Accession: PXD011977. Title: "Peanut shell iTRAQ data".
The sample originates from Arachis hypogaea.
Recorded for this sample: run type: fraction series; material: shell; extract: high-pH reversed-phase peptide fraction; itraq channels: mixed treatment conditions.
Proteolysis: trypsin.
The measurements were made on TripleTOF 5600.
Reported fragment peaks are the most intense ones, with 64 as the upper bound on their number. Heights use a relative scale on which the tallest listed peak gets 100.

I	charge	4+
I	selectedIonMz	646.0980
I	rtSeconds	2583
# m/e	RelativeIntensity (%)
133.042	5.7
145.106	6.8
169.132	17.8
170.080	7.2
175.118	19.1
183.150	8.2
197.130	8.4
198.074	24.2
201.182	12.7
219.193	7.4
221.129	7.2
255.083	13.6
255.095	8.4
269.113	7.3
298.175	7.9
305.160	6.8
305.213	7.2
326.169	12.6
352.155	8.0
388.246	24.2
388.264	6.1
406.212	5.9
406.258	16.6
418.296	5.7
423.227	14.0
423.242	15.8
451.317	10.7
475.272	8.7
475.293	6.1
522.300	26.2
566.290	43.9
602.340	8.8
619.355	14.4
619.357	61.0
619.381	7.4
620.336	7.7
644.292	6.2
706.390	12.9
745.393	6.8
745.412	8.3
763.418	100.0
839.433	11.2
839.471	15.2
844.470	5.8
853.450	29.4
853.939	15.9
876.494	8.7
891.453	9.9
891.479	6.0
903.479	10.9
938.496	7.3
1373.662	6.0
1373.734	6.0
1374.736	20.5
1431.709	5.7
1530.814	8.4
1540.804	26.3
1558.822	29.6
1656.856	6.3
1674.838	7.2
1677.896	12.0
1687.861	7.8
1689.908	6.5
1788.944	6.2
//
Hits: {"(+304.21)-TC(+57.02)PLDVIRDPSFIGSPVTFR": "confident"}
Error: -1.9 ppm; Bond coverage: 12 of 19; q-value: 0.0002; Measured neutral mass: 2580.363 Da
Annotated peaks:
763.42: y7
619.36: y5
566.29: b2
1558.82: b11
853.45: b12^2
1540.80: b11-18
522.30: y4
1374.74: b9
175.12: y1
169.13: PV-28 internal
406.26: b1
706.39: y6
326.17: PLD internal
903.48: y16^2
891.45: b5
876.49: y8
197.13: PV internal
298.18: PVT internal
1687.86: b12-18
938.50: b14^2
305.21: cleaved tag
745.39: y7-18
305.16: y2-17
1788.94: y16-17
406.21: y3-17
133.04: immonium C(cam)